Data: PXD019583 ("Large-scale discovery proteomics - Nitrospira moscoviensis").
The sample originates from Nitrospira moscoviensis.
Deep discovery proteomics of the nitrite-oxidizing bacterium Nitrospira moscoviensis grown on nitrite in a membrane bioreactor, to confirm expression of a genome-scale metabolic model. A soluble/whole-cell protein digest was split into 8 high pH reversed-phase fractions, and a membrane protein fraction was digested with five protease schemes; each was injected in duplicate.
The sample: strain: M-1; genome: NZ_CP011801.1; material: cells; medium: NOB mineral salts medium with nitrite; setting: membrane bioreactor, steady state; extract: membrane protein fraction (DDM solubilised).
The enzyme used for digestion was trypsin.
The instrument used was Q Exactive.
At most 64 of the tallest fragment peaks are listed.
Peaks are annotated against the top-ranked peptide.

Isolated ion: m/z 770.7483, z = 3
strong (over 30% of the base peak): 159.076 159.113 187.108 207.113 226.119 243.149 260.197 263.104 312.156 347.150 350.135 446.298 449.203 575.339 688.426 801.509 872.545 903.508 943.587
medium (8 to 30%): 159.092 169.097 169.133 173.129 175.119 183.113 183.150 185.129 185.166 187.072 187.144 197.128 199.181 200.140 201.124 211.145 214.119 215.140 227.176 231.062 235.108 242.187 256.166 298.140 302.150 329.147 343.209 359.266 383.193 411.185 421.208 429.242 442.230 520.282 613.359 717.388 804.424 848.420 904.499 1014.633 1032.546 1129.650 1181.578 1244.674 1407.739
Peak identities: 260.20 y2 +IK, 359.27 y3 +V, 446.30 y4 +S, 575.34 y5 +E, 688.43 y6 +I, 801.51 y7 +I, 872.55 y8 +A, 943.59 y9 +A, 1129.65 y11 +N(+0.98)A, 1244.67 y12 +D, 1407.74 y13 +Y, 187.11 b2 +VS, 449.20 b4 +FD, 1181.58 b10, 242.19 y2-H2O, 215.14 y4-NH3²⁺, 169.10 b2-H2O, 159.11 a2, 421.21 a4, 159.08 internal N(+0.98)A-CO, 185.13 internal AI, 187.07 internal N(+0.98)A, 199.18 internal II-CO, 207.11 internal SF-CO, 214.12 internal VN, 227.18 internal II, 231.06 internal DN(+0.98), 235.11 internal SF, 256.17 internal AAI, 263.10 internal FD, 329.15 internal DVN, 350.14 internal SFD, 520.28 internal KLYD
Call: VSFDVNKLYDN(+0.98)AAAIIESVIK (confidence 98%)
Modifications: deamidation on N11 | Molecular formula: C105H168N24O34 | Monoisotopic mass: 2309.2155 Da | Precursor mass error: +3.3 ppm | Share of listed intensity explained: 66% | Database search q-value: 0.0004 | Source protein: Large ribosomal subunit protein uL1 (rplA, A0A0K2G9K8) | Taxon: Nitrospira moscoviensis | Order not shown by the fragments: V1-S2, F3-D4, V5-L8, N11-A12, I20-K21